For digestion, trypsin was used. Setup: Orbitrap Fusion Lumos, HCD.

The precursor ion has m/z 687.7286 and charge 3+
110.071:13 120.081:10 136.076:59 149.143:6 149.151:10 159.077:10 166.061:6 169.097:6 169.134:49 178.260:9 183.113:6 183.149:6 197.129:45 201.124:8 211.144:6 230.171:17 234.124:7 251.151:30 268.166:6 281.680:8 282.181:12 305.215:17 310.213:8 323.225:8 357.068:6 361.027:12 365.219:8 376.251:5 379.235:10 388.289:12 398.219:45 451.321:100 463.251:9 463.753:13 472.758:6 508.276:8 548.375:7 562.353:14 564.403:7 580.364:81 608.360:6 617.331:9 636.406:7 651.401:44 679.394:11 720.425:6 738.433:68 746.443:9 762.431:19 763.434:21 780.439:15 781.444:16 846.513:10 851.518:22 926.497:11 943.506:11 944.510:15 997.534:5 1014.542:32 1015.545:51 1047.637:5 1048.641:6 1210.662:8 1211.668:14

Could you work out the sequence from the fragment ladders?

The precursor at m/z 687.7286 with charge 3+ has a neutral mass of 2060.164 Da.

From a start of water plus a proton (19.018), the y ions read from the C-terminal end:
y1 451.321: +432.303 = K(+304.21)
y2 580.364: +129.043 = E
y3 651.401: +71.037 = A
y4 738.433: +87.032 = S
y5 851.518: +113.085 = L/I
y7 1047.637: +196.119 = a mass that would fit P + V
Mass difference, last y ion to MH+: 1013.53 = an unread stretch

Stepping through the b ions from the N-terminus, beginning from a proton (1.007):
b2 251.151: +250.144 = a mass that would fit H + L/I
b3 398.219: +147.068 = F
b5 608.360: +210.141 = a mass that would fit L/I + P
b6 679.394: +71.034 = A
b7 780.439: +101.045 = T
b8 943.506: +163.067 = Y
b9 1014.542: +71.036 = A
b11 1210.662: +196.120 = a mass that would fit P + V

Reading, N- to C-terminus: [250.144]F[210.141]ATYA[196.120]LSAEK[+304.2071] (unresolved stretches are given as masses). L = Leu or Ile.

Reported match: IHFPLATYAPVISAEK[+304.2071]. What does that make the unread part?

250.144: IH, 250.143 by calculation
210.141: PL, 210.137 by calculation
196.120: PV, 196.121 by calculation
Peptide mass: 2060.163 Da (calculated).

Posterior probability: 99%
Annotated peaks: [(451.321, "y1"), (580.364, "y2"), (738.433, "y4"), (136.076, "immonium Y"), (169.134, "int PV-CO"), (197.129, "int PV"), (398.219, "b3"), (651.401, "y3"), (1014.542, "b9"), (251.151, "b2"), (851.518, "y5"), (762.431, "b7-H2O"), (305.215, "whole tag"), (780.439, "b7"), (562.353, "y2-H2O"), (110.071, "immonium H"), (282.181, "int PLA"), (943.506, "b8"), (679.394, "b6"), (159.077, "int SA"), (120.081, "immonium F"), (617.331, "int PLATYA"), (463.251, "b8-H2O++"), (281.680, "y2-H2O++"), (310.213, "int PVI"), (201.124, "int IS"), (1210.662, "b11"), (268.166, "int APV"), (211.144, "int PL"), (183.149, "int PL-CO"), (720.425, "y4-H2O"), (1048.641, "y7 iso1"), (608.360, "b5"), (169.097, "int AP"), (183.113, "int IS-H2O"), (1047.637, "y7")]